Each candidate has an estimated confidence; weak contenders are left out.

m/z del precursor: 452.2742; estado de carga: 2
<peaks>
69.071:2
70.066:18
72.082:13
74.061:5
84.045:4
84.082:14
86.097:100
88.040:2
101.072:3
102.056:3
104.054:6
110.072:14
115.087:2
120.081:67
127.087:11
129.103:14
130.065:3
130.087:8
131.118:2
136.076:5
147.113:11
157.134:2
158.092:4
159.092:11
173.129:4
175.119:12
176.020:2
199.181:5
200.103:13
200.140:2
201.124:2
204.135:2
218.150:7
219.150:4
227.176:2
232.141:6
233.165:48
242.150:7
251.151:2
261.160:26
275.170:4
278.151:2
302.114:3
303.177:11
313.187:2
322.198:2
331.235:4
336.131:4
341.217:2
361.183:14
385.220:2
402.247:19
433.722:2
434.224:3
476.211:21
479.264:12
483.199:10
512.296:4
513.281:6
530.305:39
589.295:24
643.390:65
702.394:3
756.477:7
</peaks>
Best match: FLIQVGAR
Reliability: 99%
Other candidates: none
Elemental formula: C42H70N12O10
Calculated mass: 902.5338 Da
Mass error: +0.1 ppm
Explained intensity: 60%
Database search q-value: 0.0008
From protein: diguanylate cyclase (HWQ14_18580, A0A7H8UHY1)
Position in protein: 231-238
Annotated peaks:
  86.097 imm L/I
  120.081 imm F
  643.390 y6
  233.165 a2
  530.305 y5
  261.160 b2
  402.247 y4
  72.082 imm V
  175.119 y1
  303.177 y3
  756.477 y7
  242.150 internal IQ
  513.281 y5-NH3
  199.181 internal LI-CO
  84.045 imm Q-NH3
  158.092 y1-NH3
  101.072 imm Q
  322.198 y6++
  385.220 y4-NH3
  227.176 internal LI
  341.217 internal IQV

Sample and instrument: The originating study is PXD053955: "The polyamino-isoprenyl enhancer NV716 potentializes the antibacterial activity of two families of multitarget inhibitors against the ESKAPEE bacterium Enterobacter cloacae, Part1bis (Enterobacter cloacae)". This sample is of Enterobacter cloacae origin. Recorded for this sample: strain: ATCC 23355; material: cell lysate; extract: streptavidin enrichment of click-labelled proteins. The digest was prepared with trypsin. Acquisition instrument: Q Exactive Plus. Where isotope peaks gave a fragment's charge, it was converted to its singly charged m/z.